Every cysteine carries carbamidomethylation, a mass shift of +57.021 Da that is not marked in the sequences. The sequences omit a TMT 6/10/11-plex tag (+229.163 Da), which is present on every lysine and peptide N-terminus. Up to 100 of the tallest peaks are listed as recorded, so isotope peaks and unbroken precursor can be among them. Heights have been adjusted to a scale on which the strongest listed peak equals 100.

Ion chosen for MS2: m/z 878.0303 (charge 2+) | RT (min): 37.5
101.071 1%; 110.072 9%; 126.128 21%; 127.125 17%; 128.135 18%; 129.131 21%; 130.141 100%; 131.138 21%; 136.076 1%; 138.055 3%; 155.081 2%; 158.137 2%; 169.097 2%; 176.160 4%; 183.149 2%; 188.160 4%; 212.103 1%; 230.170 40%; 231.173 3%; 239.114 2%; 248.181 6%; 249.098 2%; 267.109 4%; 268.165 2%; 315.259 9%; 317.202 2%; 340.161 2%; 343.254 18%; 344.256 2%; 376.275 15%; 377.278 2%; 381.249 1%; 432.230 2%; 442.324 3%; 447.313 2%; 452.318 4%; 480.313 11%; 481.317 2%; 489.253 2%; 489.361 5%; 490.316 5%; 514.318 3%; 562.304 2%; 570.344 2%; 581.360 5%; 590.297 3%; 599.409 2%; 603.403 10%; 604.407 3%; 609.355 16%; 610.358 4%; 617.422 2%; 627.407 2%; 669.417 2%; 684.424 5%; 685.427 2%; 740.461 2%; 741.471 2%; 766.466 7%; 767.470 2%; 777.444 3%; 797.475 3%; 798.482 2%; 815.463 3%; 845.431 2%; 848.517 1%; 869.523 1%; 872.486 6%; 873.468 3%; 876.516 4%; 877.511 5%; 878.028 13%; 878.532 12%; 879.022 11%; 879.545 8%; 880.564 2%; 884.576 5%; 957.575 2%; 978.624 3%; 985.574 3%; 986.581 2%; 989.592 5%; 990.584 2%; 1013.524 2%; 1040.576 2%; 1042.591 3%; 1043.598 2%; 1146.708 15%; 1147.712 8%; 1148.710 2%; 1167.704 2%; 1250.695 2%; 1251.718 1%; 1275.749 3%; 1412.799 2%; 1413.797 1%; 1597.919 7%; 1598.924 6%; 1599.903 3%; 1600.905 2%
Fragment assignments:
m/z 376.275: y1
m/z 489.361: y2
m/z 603.403: y3
m/z 766.466: y4
m/z 978.624: y6
m/z 1146.708: y8
m/z 1275.749: y9
m/z 1412.799: y10
m/z 343.254: b1
m/z 480.313: b2
m/z 609.355: b3
m/z 777.444: b5
m/z 989.592: b7
m/z 315.259: a1
m/z 452.318: a2
m/z 581.360: a3
m/z 869.523: prec-17^2+
m/z 878.028: prec^2+
m/z 169.097: PA internal
m/z 239.114: HE-28 internal
m/z 249.098: HE-18 internal
m/z 267.109: HE internal
m/z 268.165: PAV internal
m/z 381.249: PAVL internal
m/z 110.072: H immonium
m/z 136.076: Y immonium
m/z 230.170: intact tag
m/z 126.128: reporter
m/z 127.125: reporter
m/z 128.135: reporter
m/z 129.131: reporter
m/z 130.141: reporter
m/z 131.138: reporter
m/z 231.173: intact tag isotope
m/z 344.256: b1 isotope
m/z 377.278: y1 isotope
m/z 481.317: b2 isotope
m/z 604.407: y3 isotope
m/z 610.358: b3 isotope
m/z 767.470: y4 isotope
m/z 878.532: prec^2+ isotope
m/z 1147.712: y8 isotope
m/z 1148.710: y8 2nd isotope
m/z 1413.797: y10 isotope
Best hit: LHEPAVLYNLK
P(correct): 0.99
Formula: C77[13C]8H137N17[15N]2O20; Calculated monoisotopic mass: 1754.0496 Da; Precursor error: -2.0 ppm; Matched intensity: 73%; Backbone bonds with an ion: 8 of 10; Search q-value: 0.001; Cleavage: one end was not made by the enzyme; Residues the ladder does not order: P4-A5, V6-L7

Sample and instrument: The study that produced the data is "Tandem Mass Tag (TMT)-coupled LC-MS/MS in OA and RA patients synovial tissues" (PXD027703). Sample species: Homo sapiens. Recorded for this sample: run type: fraction series; material: synovial tissue; mixed groups: rheumatoid arthritis pools and osteoarthritis pools; extract: high pH reversed-phase peptide fraction. Digestion protease: trypsin. Peptides were fragmented with HCD and the spectra were recorded on Q Exactive.